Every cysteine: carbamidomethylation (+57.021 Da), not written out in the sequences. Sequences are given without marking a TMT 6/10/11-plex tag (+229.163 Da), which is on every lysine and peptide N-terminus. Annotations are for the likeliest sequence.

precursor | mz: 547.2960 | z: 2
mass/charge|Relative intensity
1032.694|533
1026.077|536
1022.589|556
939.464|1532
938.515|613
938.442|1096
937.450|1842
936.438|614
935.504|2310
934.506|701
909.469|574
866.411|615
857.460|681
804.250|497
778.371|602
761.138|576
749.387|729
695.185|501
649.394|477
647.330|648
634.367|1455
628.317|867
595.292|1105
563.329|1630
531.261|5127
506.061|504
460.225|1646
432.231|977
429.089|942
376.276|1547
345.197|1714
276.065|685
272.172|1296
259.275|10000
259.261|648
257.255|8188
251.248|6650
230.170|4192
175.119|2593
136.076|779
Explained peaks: 175.119 [y(1)], 230.170 [whole tag], 272.172 [y(2)], 345.197 [b(1)], 432.231 [a(2)], 460.225 [b(2)], 531.261 [b(3)], 563.329 [y(5)], 628.317 [b(4)], 634.367 [y(6)], 749.387 [y(7)]
Top hit: DDAPPPPR [0.99]
Formula: C45[13C]4H77N12[15N]O15
Monoisotopic mass: 1092.5767 Da
Precursor mass error: +0.7 ppm
Intensity explained: 32%
Protein: SH2 domain-containing protein (MGAL_10B042320, A0A8B6F025)
Location: 272-279
Organism: Mytilus galloprovincialis

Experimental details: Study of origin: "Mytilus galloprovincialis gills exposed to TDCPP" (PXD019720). organism=Mytilus galloprovincialis. Mediterranean mussels were exposed for 7 and 28 days to seawater (control), an acetone solvent control, or 10 µg/L of the flame retardant TDCPP, and their gill proteomes were compared. Gill protein pools from the six treatments were labelled with TMT 6-plex, with one pool per treatment in each of three multiplexed experiments. Each experiment was split into eight high-pH reversed-phase fractions. Recorded for this sample: run type: fraction series; material: gills; mixed conditions: control, solvent control (acetone) and TDCPP 10 µg/L at 7 and 28 days; extract: high pH reversed-phase peptide fraction; fraction: fraction 1. Proteins were digested with trypsin. Measured on LTQ Orbitrap Elite.